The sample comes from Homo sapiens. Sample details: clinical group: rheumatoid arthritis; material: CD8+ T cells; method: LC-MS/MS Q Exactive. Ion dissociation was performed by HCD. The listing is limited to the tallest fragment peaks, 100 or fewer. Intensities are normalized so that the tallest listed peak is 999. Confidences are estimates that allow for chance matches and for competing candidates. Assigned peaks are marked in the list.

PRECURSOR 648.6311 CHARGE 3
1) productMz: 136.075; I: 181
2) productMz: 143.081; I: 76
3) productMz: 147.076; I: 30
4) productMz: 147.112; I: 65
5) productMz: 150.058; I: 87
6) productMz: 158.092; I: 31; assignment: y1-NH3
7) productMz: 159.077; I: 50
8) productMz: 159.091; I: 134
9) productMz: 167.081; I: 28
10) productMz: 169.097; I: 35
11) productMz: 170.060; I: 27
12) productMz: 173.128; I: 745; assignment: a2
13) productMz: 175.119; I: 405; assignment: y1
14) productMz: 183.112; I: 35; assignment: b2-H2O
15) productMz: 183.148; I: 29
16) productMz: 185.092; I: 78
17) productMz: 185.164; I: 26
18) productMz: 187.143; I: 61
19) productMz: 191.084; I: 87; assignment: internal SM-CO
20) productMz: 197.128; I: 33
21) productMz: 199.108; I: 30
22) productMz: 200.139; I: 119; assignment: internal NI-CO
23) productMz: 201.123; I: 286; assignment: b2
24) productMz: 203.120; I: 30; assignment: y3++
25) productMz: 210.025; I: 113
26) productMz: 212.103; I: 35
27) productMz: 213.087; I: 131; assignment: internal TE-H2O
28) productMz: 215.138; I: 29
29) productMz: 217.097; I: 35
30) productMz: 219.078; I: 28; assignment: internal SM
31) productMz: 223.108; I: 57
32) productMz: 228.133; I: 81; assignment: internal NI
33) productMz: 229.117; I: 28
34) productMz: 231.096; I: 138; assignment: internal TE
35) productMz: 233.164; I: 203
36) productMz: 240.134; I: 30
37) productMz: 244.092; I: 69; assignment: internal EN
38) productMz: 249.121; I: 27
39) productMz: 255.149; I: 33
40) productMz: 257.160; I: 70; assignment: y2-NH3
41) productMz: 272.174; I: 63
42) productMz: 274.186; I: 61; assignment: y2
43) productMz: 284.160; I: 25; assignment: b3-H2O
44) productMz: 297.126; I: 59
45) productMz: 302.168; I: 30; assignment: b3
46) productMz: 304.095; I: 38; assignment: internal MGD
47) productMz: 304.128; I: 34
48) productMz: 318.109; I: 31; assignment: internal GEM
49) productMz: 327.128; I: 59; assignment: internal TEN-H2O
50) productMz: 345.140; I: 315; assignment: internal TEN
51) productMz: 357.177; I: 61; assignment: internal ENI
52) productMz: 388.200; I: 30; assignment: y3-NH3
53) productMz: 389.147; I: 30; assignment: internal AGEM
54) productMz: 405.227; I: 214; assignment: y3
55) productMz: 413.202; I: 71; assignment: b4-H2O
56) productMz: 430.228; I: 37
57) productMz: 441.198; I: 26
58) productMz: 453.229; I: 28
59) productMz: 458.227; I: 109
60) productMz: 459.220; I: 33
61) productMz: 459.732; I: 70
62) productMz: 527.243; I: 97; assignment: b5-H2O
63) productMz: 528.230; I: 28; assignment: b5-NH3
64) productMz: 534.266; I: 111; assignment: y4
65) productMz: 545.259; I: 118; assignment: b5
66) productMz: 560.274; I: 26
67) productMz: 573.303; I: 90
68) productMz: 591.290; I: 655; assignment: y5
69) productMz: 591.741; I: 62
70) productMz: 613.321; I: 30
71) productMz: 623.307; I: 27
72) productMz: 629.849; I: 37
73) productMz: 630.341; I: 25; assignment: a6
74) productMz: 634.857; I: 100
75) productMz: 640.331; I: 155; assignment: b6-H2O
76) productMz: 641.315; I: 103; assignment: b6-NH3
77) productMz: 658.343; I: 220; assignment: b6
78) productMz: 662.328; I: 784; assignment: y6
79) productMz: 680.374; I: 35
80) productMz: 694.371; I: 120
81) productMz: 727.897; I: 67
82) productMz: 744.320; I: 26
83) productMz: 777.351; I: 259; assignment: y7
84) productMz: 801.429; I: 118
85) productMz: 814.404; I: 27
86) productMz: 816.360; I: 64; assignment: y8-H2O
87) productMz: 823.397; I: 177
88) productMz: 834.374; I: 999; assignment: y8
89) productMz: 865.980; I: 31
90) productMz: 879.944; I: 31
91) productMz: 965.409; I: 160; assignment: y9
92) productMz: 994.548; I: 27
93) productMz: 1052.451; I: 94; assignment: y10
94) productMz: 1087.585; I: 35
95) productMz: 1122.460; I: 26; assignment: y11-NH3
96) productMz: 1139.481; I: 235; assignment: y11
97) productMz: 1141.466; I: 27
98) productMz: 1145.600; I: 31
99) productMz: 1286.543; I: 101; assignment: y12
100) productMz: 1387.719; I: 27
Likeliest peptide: TVTENIFSSMGDAGEMVR (high, 99%)
Modified residues: none; Calculated mass: 1942.8765 Da; Mass error: -2.6 ppm